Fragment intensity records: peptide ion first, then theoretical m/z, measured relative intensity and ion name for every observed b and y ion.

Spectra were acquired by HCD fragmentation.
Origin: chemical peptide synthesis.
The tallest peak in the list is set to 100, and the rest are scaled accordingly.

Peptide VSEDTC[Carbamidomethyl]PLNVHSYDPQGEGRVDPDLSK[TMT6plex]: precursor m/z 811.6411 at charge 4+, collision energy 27
187.108 35 b2
376.276 12 y1
431.177 12 b4
463.308 6 y2
542.960 18 y13+++
576.392 12 y3
608.348 12 y9++
701.380 6 y11++
710.354 12 y17+++
781.391 24 y19+++
788.472 41 y5
813.936 100 y13++
851.436 94 y21+++
904.780 29 y22+++
938.462 24 y23+++
976.805 24 y24+++
996.497 18 y16++
1019.819 18 y25+++
1048.830 18 y26+++
1065.027 18 y17++

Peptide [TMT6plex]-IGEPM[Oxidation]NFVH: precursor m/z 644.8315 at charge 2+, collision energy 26
156.077 100 y1
255.145 20 y2
343.254 6 b1
400.276 1 b2
402.214 3 y3
516.257 2 y4
529.318 33 b3
626.371 1 b4
760.345 9 y6
773.406 12 b5
887.449 22 b6
946.409 4 y8
1034.518 31 b7
1133.586 58 b8

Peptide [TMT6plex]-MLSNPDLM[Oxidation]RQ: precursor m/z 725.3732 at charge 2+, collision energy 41
147.076 13 y1
303.178 12 y2
361.211 64 b1
474.295 40 b2
561.327 41 b3
563.297 5 y4
675.370 90 b4
772.422 9 b5
887.449 100 b6
1000.534 13 b7

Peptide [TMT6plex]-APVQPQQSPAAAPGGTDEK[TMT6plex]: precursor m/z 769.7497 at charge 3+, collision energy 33
301.207 11 b1
376.276 9 y1
466.748 56 y7++
497.328 16 b3
502.267 10 y8++
505.318 18 y2
620.345 6 y3
621.830 9 y11++
625.387 100 b4
721.393 5 y4
778.414 7 y5
835.436 12 y6
841.931 4 y15++
850.498 15 b6
932.489 99 y7
978.557 16 b7
1003.526 13 y8
1065.589 25 b8
1074.563 6 y9
1145.600 2 y10
1242.653 12 y11
1304.716 2 b11
1329.685 3 y12
1375.753 6 b12

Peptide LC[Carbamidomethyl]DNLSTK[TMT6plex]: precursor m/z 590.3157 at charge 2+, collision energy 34
274.122 18 b2
376.276 22 y1
389.149 8 b3
477.323 33 y2
503.192 12 b4
564.355 100 y3
616.276 6 b5
677.440 18 y4
791.482 16 y5
906.509 36 y6

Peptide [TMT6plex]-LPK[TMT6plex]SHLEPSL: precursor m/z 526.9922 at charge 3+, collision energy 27
132.102 1 y1
219.134 4 y2
316.187 45 y3
343.254 2 b1
442.802 1 b4++
445.229 3 y4
511.332 12 b5++
567.874 15 b6++
632.395 100 b7++
724.437 2 b9++

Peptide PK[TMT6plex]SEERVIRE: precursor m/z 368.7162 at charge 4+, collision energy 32
148.060 3 y1
228.163 2 b2++
304.162 6 y2
336.711 29 y5++
401.233 46 y6++
417.246 10 y3
455.318 2 b2
458.935 62 y9+++
465.754 5 y7++
509.270 100 y8++
516.314 18 y4

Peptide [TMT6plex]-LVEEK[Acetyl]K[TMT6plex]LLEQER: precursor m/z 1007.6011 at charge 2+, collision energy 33
175.119 73 y1
304.162 9 y2
343.254 100 b1
432.220 62 y3
442.323 55 b2
561.263 23 y4
571.365 40 b3
614.389 5 b6++
657.901 27 y8++
670.931 9 b7++
674.347 18 y5
700.408 20 b4
722.422 24 y9++
727.473 17 b8++
786.943 6 y10++
787.431 32 y6
791.995 19 b9++
836.478 12 y11++
856.024 9 b10++
870.513 10 b5
920.545 29 b11++
1144.689 8 y7
1227.771 14 b6
1314.794 16 y8
1340.855 10 b7
1443.837 11 y9
1453.939 6 b8
1572.879 11 y10
1582.982 9 b9
1671.948 11 y11
1840.083 8 b11

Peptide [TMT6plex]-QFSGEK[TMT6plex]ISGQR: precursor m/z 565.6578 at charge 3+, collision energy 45
120.081 27 imm(F)
175.119 100 y1
303.178 6 y2
358.229 73 b1
360.199 13 y3
447.231 26 y4
459.290 10 y6++
505.297 24 b2
552.322 4 y8++
560.315 16 y5
568.329 39 b6++
592.329 16 b3
595.838 7 y9++
624.871 4 b7++
649.351 15 b4
668.387 4 b8++
669.372 11 y10++
760.927 6 b10++
778.393 35 b5
917.573 3 y6
1103.637 4 y8
1190.669 7 y9
1337.737 6 y10

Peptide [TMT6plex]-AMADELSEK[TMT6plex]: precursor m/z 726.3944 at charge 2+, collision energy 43
301.207 100 b1
376.276 48 y1
432.248 43 b2
503.285 14 b3
505.318 13 y2
592.350 24 y3
618.312 60 b4
705.434 12 y4
747.354 37 b5
834.477 11 y5
860.439 13 b6
947.471 7 b7
949.504 5 y6
1020.541 6 y7
1076.513 4 b8
1151.582 5 y8

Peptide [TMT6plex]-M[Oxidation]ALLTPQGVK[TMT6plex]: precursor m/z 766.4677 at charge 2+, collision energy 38
376.276 100 y1
377.206 27 b1
379.242 8 y5++
429.766 2 y6++
448.243 26 b2
475.344 18 y2
532.366 61 y3
561.327 35 b3
660.424 16 y4
674.411 22 b4
775.459 20 b5
858.525 53 y6
971.609 24 y7
1084.693 10 y8
1155.730 13 y9

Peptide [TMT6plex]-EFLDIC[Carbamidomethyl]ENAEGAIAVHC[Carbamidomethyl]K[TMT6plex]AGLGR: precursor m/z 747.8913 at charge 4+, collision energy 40
175.119 7 y1
232.140 3 y2
359.213 11 b1
376.548 1 y8+++
402.246 4 y4
473.283 3 y5
495.789 4 y7++
506.281 16 b2
564.319 11 y8++
613.853 6 y9++
619.365 14 b3
649.372 10 y10++
705.914 5 y11++
734.392 100 b4
741.432 3 y12++
769.943 13 y13++
830.541 2 y6
834.464 8 y14++
847.476 25 b5
869.983 3 y15++
927.004 2 y16++
990.572 6 y7
1007.507 8 b6
1127.630 9 y8
1136.550 4 b7
1226.699 4 y9
1250.592 2 b8
1297.736 5 y10

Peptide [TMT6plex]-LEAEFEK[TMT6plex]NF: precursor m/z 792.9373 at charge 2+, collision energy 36
343.254 69 b1
472.297 98 b2
543.334 48 b3
637.387 71 y3
653.376 41 b7++
672.377 100 b4
710.398 52 b8++
766.430 45 y4
819.445 45 b5
913.498 61 y5
948.488 77 b6
1042.541 31 y6
1113.578 58 y7
1242.620 64 y8

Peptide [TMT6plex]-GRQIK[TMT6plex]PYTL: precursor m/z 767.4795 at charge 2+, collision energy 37
233.150 9 y2
443.293 34 b2
493.266 10 y4
521.350 100 b5++
569.877 12 b6++
571.351 12 b3
624.387 7 y8++
651.408 54 b7++
684.435 35 b4
701.932 43 b8++
850.524 25 y5
963.608 9 y6
1041.693 12 b5
1091.666 9 y7